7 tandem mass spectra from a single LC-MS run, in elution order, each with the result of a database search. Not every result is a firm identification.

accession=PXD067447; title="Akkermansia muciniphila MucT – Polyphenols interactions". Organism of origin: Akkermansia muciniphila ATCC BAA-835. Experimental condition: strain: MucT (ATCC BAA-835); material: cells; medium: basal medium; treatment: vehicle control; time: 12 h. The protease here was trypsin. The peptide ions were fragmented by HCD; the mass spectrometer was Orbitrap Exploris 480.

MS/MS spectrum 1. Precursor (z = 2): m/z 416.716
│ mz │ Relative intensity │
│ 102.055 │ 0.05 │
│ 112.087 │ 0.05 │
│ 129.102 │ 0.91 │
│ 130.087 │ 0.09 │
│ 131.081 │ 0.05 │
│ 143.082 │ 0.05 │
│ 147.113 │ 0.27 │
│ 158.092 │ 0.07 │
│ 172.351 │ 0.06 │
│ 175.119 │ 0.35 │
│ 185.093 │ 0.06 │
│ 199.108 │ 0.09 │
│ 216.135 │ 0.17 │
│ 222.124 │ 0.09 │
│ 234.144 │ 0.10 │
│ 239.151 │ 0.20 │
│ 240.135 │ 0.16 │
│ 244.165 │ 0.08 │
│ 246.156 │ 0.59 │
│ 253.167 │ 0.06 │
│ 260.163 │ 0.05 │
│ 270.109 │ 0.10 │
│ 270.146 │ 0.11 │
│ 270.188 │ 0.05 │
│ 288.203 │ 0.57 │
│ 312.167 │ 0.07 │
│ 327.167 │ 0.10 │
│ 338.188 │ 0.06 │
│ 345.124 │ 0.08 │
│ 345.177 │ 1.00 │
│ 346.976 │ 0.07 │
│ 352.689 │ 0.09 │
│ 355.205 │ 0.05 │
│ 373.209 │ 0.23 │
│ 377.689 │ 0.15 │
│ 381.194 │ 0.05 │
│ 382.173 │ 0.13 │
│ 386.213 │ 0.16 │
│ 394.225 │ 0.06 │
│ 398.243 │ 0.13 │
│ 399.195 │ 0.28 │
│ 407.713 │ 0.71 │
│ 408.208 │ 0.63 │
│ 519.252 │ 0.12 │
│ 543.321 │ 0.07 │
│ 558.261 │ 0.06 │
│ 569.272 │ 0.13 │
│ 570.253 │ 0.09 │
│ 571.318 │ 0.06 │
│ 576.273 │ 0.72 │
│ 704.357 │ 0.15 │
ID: unidentified

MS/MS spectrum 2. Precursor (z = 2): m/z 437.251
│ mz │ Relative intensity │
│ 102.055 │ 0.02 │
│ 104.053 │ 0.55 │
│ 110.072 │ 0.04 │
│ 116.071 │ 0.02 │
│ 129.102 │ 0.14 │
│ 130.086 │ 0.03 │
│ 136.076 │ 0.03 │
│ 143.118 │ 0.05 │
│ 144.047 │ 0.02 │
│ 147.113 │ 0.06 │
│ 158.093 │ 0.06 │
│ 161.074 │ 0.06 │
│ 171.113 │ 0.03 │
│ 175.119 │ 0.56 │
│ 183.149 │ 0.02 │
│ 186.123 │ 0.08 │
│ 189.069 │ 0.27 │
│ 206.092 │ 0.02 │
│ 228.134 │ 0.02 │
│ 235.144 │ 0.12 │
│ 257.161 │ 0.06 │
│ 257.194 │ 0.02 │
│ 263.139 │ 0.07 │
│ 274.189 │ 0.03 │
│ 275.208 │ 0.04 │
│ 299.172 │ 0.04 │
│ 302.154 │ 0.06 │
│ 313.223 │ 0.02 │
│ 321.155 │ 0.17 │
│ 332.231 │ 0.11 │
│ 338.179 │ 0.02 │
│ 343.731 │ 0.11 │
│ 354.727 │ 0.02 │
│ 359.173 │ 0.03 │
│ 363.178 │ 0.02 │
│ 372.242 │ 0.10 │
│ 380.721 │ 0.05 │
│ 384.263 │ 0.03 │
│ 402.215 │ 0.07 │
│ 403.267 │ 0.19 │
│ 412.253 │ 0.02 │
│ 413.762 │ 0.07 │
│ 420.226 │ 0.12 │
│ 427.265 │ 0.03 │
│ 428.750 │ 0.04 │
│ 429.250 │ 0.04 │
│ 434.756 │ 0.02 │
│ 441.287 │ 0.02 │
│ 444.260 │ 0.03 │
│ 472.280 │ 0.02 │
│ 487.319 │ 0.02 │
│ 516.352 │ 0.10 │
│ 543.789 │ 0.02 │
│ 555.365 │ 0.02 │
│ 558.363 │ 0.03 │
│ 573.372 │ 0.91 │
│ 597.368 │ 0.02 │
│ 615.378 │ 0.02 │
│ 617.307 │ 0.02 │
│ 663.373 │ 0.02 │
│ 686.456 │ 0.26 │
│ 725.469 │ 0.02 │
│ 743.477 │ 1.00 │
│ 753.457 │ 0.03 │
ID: no reliable match

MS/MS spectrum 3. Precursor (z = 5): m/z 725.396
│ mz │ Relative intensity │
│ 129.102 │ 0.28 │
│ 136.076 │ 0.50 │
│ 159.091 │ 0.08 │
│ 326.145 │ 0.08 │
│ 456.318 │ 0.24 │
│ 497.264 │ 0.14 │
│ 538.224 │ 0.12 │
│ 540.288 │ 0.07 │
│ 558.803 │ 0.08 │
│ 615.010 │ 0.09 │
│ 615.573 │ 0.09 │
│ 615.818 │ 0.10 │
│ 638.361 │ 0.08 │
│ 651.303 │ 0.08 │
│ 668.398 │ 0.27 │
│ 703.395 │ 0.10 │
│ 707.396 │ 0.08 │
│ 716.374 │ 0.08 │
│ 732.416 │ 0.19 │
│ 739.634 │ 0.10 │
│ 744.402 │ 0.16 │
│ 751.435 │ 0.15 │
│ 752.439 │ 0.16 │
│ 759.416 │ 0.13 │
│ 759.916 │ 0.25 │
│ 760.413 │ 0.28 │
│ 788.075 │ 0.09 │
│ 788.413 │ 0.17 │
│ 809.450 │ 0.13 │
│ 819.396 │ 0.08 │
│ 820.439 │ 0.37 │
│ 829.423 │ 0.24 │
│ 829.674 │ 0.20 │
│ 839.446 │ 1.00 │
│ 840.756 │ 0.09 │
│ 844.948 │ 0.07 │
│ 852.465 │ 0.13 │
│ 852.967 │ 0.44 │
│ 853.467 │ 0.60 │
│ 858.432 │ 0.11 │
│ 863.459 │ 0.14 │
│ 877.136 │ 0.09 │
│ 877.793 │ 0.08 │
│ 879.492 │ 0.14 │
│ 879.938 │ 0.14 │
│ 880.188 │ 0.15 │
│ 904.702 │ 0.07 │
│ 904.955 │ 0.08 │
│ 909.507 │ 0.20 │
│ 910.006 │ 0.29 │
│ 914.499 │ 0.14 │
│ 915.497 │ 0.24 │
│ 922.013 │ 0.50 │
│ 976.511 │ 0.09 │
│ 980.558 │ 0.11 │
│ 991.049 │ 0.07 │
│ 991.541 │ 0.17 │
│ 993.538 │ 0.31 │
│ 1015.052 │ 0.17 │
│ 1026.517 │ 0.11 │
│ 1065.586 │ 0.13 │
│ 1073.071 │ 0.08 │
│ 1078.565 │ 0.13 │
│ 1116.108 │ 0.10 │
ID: KITVPDPNIIGPM[Oxidation]TTWPPRKPGAIYMGGFRAPK
How sure: highly likely, 90%
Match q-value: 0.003 | Protein: Alpha-N-acetylgalactosaminidase (CXU22_05800, A0A2N8HEI1)
Fragment matches: 129.102: y1-H2O | 136.076: imm. Y | 159.091: imm. W | 615.010: y17+++ | 732.416: y7 | 744.402: y20+++ | 751.435: b7 | 863.459: y8 | 922.013: y17++ | 1015.052: y18++ | 1026.517: y9 | 1065.586: y19++ | 1116.108: y20++

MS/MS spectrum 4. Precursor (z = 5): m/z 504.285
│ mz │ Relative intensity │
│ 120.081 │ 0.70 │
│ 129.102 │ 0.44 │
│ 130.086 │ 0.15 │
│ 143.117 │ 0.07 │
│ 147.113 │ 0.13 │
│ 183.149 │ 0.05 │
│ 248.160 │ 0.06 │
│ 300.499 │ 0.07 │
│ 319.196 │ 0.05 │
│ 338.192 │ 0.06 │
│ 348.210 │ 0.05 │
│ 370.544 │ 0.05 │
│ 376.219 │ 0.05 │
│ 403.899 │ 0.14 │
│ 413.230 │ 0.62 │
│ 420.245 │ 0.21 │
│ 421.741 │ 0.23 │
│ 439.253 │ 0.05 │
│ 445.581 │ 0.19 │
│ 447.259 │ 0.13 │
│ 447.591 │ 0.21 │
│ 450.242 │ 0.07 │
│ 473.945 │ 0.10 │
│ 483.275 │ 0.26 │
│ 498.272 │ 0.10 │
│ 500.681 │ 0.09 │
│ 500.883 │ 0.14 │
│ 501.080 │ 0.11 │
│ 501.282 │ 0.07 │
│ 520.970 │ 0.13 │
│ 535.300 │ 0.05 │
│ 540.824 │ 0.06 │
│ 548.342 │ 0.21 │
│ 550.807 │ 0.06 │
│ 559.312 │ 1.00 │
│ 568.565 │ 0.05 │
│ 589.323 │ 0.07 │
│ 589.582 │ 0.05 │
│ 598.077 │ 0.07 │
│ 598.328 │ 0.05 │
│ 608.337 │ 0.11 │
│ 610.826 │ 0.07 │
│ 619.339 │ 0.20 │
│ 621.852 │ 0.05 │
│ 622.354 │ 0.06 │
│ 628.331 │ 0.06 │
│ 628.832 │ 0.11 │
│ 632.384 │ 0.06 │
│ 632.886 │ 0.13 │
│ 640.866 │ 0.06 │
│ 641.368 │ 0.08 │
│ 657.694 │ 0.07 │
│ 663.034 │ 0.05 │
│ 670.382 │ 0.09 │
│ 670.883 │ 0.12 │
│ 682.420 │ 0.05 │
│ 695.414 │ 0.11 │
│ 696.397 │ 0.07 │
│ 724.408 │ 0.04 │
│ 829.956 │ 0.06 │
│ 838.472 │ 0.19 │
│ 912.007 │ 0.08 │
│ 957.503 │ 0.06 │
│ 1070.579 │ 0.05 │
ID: not identified

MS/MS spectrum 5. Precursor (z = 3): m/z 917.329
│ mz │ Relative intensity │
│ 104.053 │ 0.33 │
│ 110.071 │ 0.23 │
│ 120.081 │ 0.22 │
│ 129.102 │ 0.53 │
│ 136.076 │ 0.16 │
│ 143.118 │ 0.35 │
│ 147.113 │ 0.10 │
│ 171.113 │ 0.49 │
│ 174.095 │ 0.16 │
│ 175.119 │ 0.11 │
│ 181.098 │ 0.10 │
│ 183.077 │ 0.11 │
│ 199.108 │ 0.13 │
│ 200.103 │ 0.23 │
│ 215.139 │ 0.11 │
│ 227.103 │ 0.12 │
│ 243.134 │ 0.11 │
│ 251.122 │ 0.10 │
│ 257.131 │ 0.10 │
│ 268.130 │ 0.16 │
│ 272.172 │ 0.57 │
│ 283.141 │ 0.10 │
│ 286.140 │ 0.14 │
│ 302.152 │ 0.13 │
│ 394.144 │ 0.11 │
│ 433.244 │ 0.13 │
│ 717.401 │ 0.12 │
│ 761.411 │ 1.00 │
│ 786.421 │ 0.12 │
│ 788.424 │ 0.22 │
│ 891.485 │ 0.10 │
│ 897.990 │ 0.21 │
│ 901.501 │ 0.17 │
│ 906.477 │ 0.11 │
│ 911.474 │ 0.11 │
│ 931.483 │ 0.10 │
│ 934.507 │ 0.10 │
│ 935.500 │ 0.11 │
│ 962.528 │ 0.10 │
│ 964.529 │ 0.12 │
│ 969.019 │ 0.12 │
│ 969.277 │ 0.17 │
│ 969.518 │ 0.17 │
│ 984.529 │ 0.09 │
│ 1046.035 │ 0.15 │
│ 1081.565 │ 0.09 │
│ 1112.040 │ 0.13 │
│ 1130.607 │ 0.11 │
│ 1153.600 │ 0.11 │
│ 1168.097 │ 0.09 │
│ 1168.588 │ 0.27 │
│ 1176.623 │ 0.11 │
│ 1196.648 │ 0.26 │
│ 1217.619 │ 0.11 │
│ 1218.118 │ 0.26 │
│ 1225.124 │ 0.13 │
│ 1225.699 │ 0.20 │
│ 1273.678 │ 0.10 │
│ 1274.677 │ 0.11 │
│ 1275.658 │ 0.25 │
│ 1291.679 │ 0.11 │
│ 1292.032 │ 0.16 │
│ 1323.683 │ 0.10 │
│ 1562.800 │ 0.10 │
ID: not identified

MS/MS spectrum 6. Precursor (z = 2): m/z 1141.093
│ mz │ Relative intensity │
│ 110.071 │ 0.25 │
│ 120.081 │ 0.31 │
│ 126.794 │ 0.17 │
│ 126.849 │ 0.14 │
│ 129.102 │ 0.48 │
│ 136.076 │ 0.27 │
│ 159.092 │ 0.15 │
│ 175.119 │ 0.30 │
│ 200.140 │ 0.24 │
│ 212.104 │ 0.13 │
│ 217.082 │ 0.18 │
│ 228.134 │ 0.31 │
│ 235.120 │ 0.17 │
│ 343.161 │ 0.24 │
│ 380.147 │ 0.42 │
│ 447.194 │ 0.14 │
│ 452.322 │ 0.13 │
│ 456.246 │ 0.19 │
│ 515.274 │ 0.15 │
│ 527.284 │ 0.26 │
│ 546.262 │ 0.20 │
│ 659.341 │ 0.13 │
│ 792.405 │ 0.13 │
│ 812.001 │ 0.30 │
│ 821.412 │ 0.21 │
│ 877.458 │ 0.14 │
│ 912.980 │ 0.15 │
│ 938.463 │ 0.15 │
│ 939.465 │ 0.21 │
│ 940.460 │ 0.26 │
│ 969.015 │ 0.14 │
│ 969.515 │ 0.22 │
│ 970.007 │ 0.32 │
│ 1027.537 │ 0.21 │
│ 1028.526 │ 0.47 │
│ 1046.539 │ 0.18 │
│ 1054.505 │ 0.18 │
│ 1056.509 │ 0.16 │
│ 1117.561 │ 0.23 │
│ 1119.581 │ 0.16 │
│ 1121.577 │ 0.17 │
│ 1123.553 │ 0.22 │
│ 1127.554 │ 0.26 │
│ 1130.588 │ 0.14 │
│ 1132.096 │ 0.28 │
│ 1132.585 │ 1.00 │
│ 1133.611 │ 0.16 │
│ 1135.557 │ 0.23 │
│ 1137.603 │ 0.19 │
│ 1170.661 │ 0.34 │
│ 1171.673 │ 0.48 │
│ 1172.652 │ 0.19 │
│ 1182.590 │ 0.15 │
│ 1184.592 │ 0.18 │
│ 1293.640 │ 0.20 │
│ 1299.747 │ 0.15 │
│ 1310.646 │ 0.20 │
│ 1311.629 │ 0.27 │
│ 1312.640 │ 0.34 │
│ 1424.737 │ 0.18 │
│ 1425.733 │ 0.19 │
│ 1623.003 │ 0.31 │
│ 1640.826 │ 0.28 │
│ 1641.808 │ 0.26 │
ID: no confident match

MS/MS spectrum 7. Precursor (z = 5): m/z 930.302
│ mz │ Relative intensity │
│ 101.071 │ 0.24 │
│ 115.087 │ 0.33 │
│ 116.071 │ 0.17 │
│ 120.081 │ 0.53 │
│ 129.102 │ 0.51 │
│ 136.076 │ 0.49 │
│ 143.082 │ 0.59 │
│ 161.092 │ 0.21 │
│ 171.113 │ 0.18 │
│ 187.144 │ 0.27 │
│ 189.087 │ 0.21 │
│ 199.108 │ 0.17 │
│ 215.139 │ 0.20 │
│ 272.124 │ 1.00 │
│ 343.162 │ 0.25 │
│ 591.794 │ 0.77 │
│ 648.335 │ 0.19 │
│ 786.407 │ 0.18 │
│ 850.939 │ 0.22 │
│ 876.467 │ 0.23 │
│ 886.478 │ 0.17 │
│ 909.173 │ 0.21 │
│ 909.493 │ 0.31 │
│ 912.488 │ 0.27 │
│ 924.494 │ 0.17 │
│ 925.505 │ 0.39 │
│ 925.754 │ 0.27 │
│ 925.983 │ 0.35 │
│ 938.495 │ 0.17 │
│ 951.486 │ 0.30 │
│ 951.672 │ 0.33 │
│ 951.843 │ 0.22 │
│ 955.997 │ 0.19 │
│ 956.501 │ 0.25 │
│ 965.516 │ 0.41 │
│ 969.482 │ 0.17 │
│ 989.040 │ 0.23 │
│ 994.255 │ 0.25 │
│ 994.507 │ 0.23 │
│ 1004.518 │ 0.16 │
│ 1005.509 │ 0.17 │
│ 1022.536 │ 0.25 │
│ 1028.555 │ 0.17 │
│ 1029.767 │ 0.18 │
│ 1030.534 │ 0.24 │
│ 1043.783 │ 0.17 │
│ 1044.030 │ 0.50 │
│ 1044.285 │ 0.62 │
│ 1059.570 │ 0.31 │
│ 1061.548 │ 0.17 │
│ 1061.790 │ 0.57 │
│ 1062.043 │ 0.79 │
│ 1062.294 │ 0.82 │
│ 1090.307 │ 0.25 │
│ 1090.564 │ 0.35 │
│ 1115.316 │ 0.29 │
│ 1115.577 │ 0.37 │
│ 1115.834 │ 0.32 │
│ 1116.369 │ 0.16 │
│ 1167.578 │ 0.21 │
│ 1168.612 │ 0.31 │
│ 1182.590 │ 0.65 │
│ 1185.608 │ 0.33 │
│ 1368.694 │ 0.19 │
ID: no peptide assigned